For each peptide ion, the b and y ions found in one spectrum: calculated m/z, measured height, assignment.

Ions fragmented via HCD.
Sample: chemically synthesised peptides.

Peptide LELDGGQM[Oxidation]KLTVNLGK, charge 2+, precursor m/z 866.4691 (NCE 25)
[
147.113=4.0 [y1+]
204.134=30.0 [y2+]
243.134=18.0 [b2+]
317.218=20.0 [y3+]
356.218=3.0 [b3+]
431.261=36.0 [y4+]
471.245=14.0 [b4+]
530.330=13.0 [y5+]
631.350=100.0 [y12++]
688.864=30.0 [y13++]
708.364=15.0 [b13++]
744.461=11.0 [y7+]
745.406=90.0 [y14++]
764.906=21.0 [b14++]
793.416=11.0 [b15++]
809.927=11.0 [y15++]
988.477=9.0 [b9+]
1101.561=17.0 [b10+]
1202.609=9.0 [b11+]
1261.693=15.0 [y12+]
1301.677=24.0 [b12+]
1376.720=3.0 [y13+]
1415.720=11.0 [b13+]
]

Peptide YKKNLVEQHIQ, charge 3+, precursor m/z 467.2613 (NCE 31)
[
147.076=78.0 [y1+]
260.160=28.0 [y2+]
292.166=16.0 [b2+]
324.197=12.0 [b5++]
373.732=32.0 [b6++]
397.219=32.0 [y3+]
502.282=7.0 [b8++]
525.278=23.0 [y4+]
534.303=17.0 [b4+]
554.809=29.0 [y9++]
570.812=67.0 [b9++]
618.857=24.0 [y10++]
627.354=18.0 [b10++]
647.388=25.0 [b5+]
654.321=100.0 [y5+]
753.389=26.0 [y6+]
]

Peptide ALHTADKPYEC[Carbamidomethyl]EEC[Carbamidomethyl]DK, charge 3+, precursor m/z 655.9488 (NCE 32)
[
147.113=32.7 [y1+]
185.128=11.5 [b2+]
262.140=26.9 [y2+]
322.187=98.1 [b3+]
417.727=5.8 [b8++]
420.647=3.8 [y6++]
422.170=38.5 [y3+]
423.235=21.1 [b4+]
494.272=7.7 [b5+]
499.259=3.8 [b9++]
551.213=26.9 [y4+]
563.780=3.8 [b10++]
609.299=19.2 [b6+]
615.226=51.9 [y9++]
643.795=3.8 [b11++]
679.274=30.7 [y10++]
680.256=28.8 [y5+]
708.317=5.8 [b12++]
736.787=13.5 [y11++]
772.306=38.5 [y12++]
822.829=100.0 [y13++]
840.286=55.7 [y6+]
891.359=28.8 [y14++]
969.329=48.1 [y7+]
1126.553=1.9 [b10+]
1132.392=26.9 [y8+]
1229.445=94.2 [y9+]
1357.540=5.8 [y10+]
1472.567=3.8 [y11+]
1543.604=1.9 [y12+]
]

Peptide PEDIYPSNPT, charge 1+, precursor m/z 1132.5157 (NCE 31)
[
217.118=31.0 [y2+]
227.103=10.0 [b2+]
331.161=24.0 [y3+]
342.130=75.0 [b3+]
455.214=60.0 [b4+]
515.246=100.0 [y5+]
618.277=46.0 [b5+]
678.309=34.0 [y6+]
715.330=8.0 [b6+]
802.362=10.0 [b7+]
916.405=16.0 [b8+]
]

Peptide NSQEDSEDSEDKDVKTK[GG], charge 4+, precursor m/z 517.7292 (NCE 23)
[
181.605=1.0 [y2++]
202.082=38.0 [b2+]
261.156=2.0 [y1+]
295.187=61.0 [y4++]
330.141=13.0 [b3+]
362.203=11.0 [y2+]
388.535=7.0 [y9+++]
416.748=3.0 [y6++]
426.877=8.0 [y10+++]
459.183=11.0 [b4+]
469.891=2.0 [y11+++]
474.261=5.0 [y7++]
490.298=9.0 [y3+]
498.902=12.0 [y12+++]
537.244=20.0 [y13+++]
538.783=5.0 [y8++]
580.259=27.0 [y14+++]
582.299=26.0 [y9++]
589.367=3.0 [y4+]
622.945=80.0 [y15+++]
639.812=81.0 [y10++]
651.956=100.0 [y16+++]
661.242=9.0 [b6+]
704.334=27.0 [y11++]
740.271=37.0 [b13++]
747.850=19.0 [y12++]
790.285=2.0 [b7+]
805.363=14.0 [y13++]
869.884=13.0 [y14++]
905.312=3.0 [b8+]
]

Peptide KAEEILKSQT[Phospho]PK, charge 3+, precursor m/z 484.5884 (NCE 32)
[
147.113=25.8 [y1+]
200.139=3.0 [b2+]
244.166=100.0 [y2+]
384.686=4.5 [y6++]
425.180=4.5 [y3+]
458.225=13.6 [b4+]
497.770=7.6 [y8++]
562.292=7.6 [y9++]
571.309=34.8 [b5+]
626.813=12.1 [y10++]
640.270=71.2 [y5+]
662.331=50.0 [y11++]
684.393=22.7 [b6+]
768.365=34.8 [y6+]
881.449=21.2 [y7+]
1123.576=3.0 [y9+]
]

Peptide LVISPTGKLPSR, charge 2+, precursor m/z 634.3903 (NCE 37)
[
175.119=13.0 [y1+]
213.160=71.0 [b2+]
326.244=7.0 [b3+]
329.206=2.0 [y6++]
359.204=24.0 [y3+]
379.730=10.0 [y7++]
413.276=5.0 [b4+]
428.256=47.0 [y8++]
471.772=32.0 [y9++]
472.288=26.0 [y4+]
528.314=5.0 [y10++]
577.848=2.0 [y11++]
600.383=5.0 [y5+]
657.404=26.0 [y6+]
758.452=25.0 [y7+]
855.505=100.0 [y8+]
942.537=74.0 [y9+]
1055.621=53.0 [y10+]
1154.689=3.0 [y11+]
]

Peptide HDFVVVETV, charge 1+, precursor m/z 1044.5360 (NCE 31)
[
219.134=2.0 [y2+]
253.093=56.0 [b2+]
400.162=64.0 [b3+]
499.230=100.0 [b4+]
598.298=83.0 [b5+]
697.367=36.0 [b6+]
826.409=21.0 [b7+]
927.457=7.0 [b8+]
]

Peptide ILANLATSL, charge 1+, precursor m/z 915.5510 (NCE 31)
[
219.134=4.0 [y2+]
227.175=36.0 [b2+]
298.213=39.0 [b3+]
320.182=5.0 [y3+]
391.219=4.0 [y4+]
412.255=100.0 [b4+]
504.303=4.0 [y5+]
525.340=45.0 [b5+]
596.377=20.0 [b6+]
697.424=10.0 [b7+]
]

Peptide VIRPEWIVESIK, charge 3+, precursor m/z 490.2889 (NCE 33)
[
147.113=27.0 [y1+]
213.160=11.0 [b2+]
260.197=13.0 [y2+]
288.174=5.0 [y5++]
298.182=2.0 [b5++]
344.716=2.0 [y6++]
347.229=35.0 [y3+]
369.261=12.0 [b3+]
391.221=10.0 [b6++]
447.763=4.0 [b7++]
466.314=2.0 [b4+]
476.271=40.0 [y4+]
497.298=1.0 [b8++]
550.803=1.0 [y9++]
575.340=100.0 [y5+]
595.356=80.0 [b5+]
628.854=38.0 [y10++]
685.396=48.0 [y11++]
688.424=26.0 [y6+]
781.436=80.0 [b6+]
874.503=4.0 [y7+]
894.520=16.0 [b7+]
1100.599=2.0 [y9+]
]

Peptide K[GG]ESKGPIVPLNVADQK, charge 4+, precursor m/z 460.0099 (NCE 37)
[
147.113=30.0 [y1+]
275.171=63.0 [y2+]
371.198=24.0 [b6++]
372.188=33.0 [b2+]
390.198=44.0 [y3+]
427.740=37.0 [b7++]
459.220=12.0 [b3+]
461.235=100.0 [y4+]
477.274=33.0 [b8++]
525.801=17.0 [b9++]
560.304=32.0 [y5+]
582.343=13.0 [b10++]
587.315=13.0 [b4+]
639.364=4.0 [b11++]
644.336=19.0 [b5+]
674.347=36.0 [y6+]
741.389=9.0 [b6+]
787.431=7.0 [y7+]
854.473=48.0 [b7+]
884.484=7.0 [y8+]
953.541=42.0 [b8+]
]

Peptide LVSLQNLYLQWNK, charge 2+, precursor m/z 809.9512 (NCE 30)
[
147.113=19.0 [y1+]
213.160=100.0 [b2+]
261.156=56.0 [y2+]
300.192=74.0 [b3+]
413.276=6.0 [b4+]
447.235=87.0 [y3+]
541.334=9.0 [b5+]
575.294=66.0 [y4+]
603.817=3.0 [y9++]
655.377=8.0 [b6+]
688.378=73.0 [y5+]
768.461=8.0 [b7+]
851.441=93.0 [y6+]
931.525=4.0 [b8+]
964.525=38.0 [y7+]
1078.568=79.0 [y8+]
1206.627=41.0 [y9+]
1319.711=12.0 [y10+]
1406.743=53.0 [y11+]
]